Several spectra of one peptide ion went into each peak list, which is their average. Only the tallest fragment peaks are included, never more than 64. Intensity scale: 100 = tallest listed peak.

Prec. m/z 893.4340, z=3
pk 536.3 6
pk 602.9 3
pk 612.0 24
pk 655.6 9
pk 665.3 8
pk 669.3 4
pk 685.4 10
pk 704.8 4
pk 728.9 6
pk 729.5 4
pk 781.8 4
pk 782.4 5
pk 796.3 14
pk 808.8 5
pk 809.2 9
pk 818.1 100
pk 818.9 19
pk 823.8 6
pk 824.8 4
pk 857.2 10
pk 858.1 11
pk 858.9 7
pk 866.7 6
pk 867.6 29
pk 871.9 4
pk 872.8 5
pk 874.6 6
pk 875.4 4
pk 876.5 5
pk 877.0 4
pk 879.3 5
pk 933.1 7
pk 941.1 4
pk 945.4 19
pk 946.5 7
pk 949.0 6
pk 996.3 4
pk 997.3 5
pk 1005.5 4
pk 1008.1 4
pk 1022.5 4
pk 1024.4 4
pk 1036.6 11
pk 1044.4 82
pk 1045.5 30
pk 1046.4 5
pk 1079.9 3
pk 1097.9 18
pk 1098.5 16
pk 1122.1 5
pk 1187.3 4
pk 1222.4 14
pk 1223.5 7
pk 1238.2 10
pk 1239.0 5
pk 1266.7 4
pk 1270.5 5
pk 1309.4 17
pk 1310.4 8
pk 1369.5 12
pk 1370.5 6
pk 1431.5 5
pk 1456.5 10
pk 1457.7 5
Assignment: LGPC[+57.0215]LQLYVPEVSPESIMEC[+57.0215]ATGK, probability 90%
Modifications: carbamidomethylation on C4 and carbamidomethylation on C20 | Chemical formula: C116H188N28O38S3 | Calculated monoisotopic mass: 2677.2801 Da | Share of listed intensity explained: 69% | Backbone bonds with an ion: 13 of 23 | Order not fixed by the main ion series: L1-Q6, P10-E11, P14-E15, S16-I17, C20-T22
Annotation: 536.3 y5, 612.0 y11^2, 655.6 y12^2, 665.3 y6, 669.3 b6, 685.4 b12^2, 704.8 y13^2, 728.9 b13^2, 782.4 b7, 796.3 y7, 809.2 y15-NH3^2 or y15-H2O^2, 818.1 y15^2, 867.6 y16^2, 945.4 b8, 946.5 b8 M+1, 949.0 y17^2, 996.3 y9, 1005.5 y18^2, 1044.4 b9, 1045.5 b9 M+1, 1222.4 y11, 1223.5 y11 M+1, 1238.2 b22^2, 1266.7 b23^2, 1270.5 b11, 1309.4 y12, 1310.4 y12 M+1, 1369.5 b12, 1370.5 b12 M+1, 1456.5 b13, 1457.7 b13 M+1

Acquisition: Species sampled: Rattus norvegicus. These are CID spectra. The fragment scans are low resolution (about ±0.5 m/z).